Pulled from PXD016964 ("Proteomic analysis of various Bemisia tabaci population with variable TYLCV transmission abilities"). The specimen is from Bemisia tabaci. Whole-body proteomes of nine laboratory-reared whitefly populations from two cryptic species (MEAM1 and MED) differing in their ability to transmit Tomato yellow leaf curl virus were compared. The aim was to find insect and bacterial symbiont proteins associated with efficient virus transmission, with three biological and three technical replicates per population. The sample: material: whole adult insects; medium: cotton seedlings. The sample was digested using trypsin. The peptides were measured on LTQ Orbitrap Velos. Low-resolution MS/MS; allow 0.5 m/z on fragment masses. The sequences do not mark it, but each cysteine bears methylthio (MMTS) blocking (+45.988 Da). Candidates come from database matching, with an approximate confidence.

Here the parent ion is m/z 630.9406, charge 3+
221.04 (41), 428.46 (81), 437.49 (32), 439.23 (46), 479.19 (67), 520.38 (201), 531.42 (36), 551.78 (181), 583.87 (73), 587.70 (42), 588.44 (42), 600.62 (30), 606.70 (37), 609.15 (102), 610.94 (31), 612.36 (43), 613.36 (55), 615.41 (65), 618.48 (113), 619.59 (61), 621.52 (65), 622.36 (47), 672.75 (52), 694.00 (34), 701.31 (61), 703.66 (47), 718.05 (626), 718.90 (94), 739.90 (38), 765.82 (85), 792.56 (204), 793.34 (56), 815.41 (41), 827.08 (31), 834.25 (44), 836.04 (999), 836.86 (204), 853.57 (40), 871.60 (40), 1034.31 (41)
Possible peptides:
1. CASCPYLGMPAFKPGEK 90%
PTMs: only the fixed ones | Chemical formula: C82H127N19O22S5 | Precursor error: -0.4 ppm | Bond coverage: 6 of 16 | Protein match: Anamorsin homolog (BEMITA_LOCUS9600, A0A9P0ABQ3) | Protein positions: 272-288 | Protein's organism: Bemisia tabaci | Residues the ladder does not order: P5-L7, G8-M9, P10-K17
What each peak is: [(836.04, "y15^2+"), (718.05, "y13^2+"), (792.56, "y14^2+"), (551.78, "y15-H2O^3+"), (428.46, "y8-H2O^2+"), (221.04, "b2"), (871.60, "y16^2+"), (531.42, "y10^2+"), (437.49, "y8^2+")]